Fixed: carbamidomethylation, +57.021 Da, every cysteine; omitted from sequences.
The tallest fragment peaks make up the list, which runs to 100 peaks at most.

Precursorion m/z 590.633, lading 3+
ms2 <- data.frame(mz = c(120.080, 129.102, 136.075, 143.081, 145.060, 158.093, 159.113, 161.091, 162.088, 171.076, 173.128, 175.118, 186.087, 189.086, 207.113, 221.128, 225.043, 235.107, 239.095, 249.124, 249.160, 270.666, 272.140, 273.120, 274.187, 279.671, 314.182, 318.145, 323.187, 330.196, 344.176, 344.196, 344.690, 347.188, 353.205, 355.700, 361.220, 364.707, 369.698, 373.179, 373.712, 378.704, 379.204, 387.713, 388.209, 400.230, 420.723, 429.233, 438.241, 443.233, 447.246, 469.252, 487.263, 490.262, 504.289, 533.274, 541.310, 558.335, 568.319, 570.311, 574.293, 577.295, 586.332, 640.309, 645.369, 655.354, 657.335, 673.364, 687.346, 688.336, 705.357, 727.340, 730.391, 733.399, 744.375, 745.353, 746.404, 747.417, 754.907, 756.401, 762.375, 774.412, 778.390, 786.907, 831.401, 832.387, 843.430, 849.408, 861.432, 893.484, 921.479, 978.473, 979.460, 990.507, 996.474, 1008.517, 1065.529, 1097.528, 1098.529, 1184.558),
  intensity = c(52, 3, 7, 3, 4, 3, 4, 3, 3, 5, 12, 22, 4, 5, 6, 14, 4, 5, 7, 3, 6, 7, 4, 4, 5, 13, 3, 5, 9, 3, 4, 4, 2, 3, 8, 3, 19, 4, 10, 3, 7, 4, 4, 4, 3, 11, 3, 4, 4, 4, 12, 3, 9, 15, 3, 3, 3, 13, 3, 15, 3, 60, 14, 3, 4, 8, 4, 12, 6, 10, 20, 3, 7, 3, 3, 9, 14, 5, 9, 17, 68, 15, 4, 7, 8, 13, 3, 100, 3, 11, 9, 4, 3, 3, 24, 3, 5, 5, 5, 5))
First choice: RKDSVSTFSGQSESVR (99%)
Molecular formula: C72H120N24O28 | Theoretical neutral mass: 1768.8704 Da | Intensity explained: 73% | Backbone bonds with an ion: 13 of 15 | Precursor neutral mass: 1768.877 Da | Residues the ladder does not order: R1-D3
Assigned peaks:
175.12 y1
274.19 y2
361.22 y3
490.26 y4
577.30 y5
705.36 y6
762.38 y7
849.41 y8
996.47 y9
1097.53 y10
1184.56 y11
400.23 b3
487.26 b4
586.33 b5
673.36 b6
774.41 b7
387.71 b7^2
921.48 b8
1008.52 b9
1065.53 b10
533.27 b10^2
158.09 y1-NH3
344.20 y3-NH3
687.35 y6-H2O
688.34 y6-NH3
344.18 y6-H2O^2
744.38 y7-H2O
745.35 y7-NH3
373.18 y7-NH3^2
831.40 y8-H2O
832.39 y8-NH3
978.47 y9-H2O
979.46 y9-NH3
469.25 b4-H2O
568.32 b5-H2O
655.35 b6-H2O
756.40 b7-H2O
378.70 b7-H2O^2
990.51 b9-H2O
558.34 a5
645.37 a6
893.48 a8
145.06 int. SG
161.09 int. ST-CO
171.08 int. ST-H2O
186.09 int. GQ
189.09 int. ST
207.11 int. FS-CO
221.13 int. TF-CO
235.11 int. FS
249.12 int. TF
273.12 int. SGQ
120.08 imm. F
1098.53 y10 M+1

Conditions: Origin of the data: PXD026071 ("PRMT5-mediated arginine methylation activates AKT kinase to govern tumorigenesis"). Species sampled: Homo sapiens. The sample: strain: HEK293T; material: cells; genotype: HA-AKT1 overexpression; time: 48 h post transfection; extract: HA immunoprecipitation, AKT1 gel band. enzyme=trypsin. Instrument: Orbitrap Fusion Lumos (fragmentation by HCD).